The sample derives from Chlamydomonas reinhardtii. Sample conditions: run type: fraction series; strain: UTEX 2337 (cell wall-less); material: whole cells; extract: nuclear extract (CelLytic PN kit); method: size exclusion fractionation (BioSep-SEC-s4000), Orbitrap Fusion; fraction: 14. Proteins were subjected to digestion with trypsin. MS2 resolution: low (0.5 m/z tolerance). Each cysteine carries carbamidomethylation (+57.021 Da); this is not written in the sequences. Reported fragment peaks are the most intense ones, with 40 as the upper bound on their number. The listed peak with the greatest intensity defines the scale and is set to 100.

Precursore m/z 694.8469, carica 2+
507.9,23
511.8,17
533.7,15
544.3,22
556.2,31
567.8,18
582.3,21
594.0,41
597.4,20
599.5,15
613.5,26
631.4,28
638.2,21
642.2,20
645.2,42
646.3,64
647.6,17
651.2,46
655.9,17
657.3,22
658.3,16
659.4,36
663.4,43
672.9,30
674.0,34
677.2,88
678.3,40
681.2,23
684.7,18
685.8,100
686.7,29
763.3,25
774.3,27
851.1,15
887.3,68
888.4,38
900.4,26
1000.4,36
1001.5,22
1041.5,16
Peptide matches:
  TTSVILEHCSNK [99%]
PTMs: only the fixed ones
Molecular formula: C57H97N17O21S
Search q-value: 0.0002
Protein: HECT-type E3 ubiquitin transferase (CHLRE_01g012450v5, A0A2K3E5J0)
Organism: Chlamydomonas reinhardtii
Ion assignments:
mz,ion
594.0,y10++
645.2,y5
685.8,prec-H2O++
774.3,y6
887.3,y7
888.4,y7 isotope
1000.4,y8
1001.5,y8 isotope
1041.5,b9